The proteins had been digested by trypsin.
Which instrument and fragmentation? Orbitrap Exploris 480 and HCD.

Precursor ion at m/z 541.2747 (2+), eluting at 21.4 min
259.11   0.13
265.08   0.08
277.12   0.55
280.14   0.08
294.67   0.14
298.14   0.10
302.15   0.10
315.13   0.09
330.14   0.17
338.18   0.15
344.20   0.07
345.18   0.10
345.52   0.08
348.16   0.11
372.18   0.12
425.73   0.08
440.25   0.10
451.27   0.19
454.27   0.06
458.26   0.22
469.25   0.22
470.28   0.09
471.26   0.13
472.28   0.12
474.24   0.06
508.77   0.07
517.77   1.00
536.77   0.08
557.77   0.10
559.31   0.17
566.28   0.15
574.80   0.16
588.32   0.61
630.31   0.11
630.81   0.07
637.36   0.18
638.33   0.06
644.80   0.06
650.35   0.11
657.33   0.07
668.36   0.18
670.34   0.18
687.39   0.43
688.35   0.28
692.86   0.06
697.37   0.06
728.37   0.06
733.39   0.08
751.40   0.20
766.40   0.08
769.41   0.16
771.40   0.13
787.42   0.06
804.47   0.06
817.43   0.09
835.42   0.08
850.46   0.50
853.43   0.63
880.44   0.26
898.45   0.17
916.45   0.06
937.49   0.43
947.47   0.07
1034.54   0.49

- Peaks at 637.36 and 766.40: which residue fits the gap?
  gap=129.04; residue=glutamate (E); residue mass=129.04

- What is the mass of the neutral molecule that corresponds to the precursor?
  Neutral mass: 1080.535 Da; formula: (m/z − 1.00728) × 2.

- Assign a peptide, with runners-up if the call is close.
  EVSEKLTEF
Est. probability: 0.99

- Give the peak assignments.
  277.12 y2-H2O, 298.14 b3-H2O, 345.18 internal SEK, 458.26 internal SEKL, 472.28 internal EKLT, 637.36 y5, 668.36 b6-H2O, 766.40 y6, 769.41 b7-H2O, 787.42 b7, 835.42 y7-H2O, 853.43 y7, 898.45 b8-H2O, 916.45 b8

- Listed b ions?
  b7 and b8.

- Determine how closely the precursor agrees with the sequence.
  We calculate m/z 541.2742, so the error is +0.9 ppm.

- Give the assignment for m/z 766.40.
  The annotation at m/z 766.40 is y6, which stands for the last 6 residues (EKLTEF), charge 1+.